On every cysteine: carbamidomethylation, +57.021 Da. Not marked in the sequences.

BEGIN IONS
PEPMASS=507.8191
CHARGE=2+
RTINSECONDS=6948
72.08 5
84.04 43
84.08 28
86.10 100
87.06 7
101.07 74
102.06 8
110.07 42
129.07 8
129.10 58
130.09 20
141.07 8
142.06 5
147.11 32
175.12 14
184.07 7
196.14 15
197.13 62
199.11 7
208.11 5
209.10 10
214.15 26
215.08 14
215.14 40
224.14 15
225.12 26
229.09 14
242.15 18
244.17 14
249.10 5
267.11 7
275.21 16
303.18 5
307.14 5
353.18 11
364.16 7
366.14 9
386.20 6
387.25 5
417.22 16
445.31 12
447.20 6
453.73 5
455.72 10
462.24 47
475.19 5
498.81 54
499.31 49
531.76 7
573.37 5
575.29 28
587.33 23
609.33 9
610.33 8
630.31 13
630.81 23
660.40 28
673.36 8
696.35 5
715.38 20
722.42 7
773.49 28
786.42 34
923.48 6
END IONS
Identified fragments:
- y(1), 147.11
- y(2), 275.21
- y(4), 445.31
- y(5), 573.37
- y(6), 660.40
- y(7), 773.49
- y(7)²⁺, 387.25
- b(2), 242.15
- y(1)-H2O, 129.10
- y(1)-NH3, 130.09
- b(2)-H2O, 224.14
- b(2)-NH3, 225.12
- b(6)-H2O, 609.33
- b(7)-H2O, 722.42
- a(1), 101.07
- a(2), 214.15
- precursor-H2O²⁺, 498.81
- precursor-NH3²⁺, 499.31
- int LSQG, 386.20
- Imm-Q-NH3, 84.04
- Imm-K-NH3, 84.08
- Imm-L/I, 86.10
Putative peptide: QLLSQGIKK, 0.99
Theoretical neutral mass: 1013.6233 Da
Precursor mass error: +0.3 ppm
Share of listed intensity explained: 53%
Bond coverage: 6 of 8
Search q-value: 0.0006
From protein: Valine--tRNA ligase (valS, P56000)
Position in protein: 102-110
Protein's organism: Helicobacter pylori
Neutral mass: 1013.624 Da

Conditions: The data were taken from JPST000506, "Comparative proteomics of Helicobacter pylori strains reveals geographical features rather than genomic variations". Experimental condition: organism: Helicobacter pylori. The protease used was trypsin.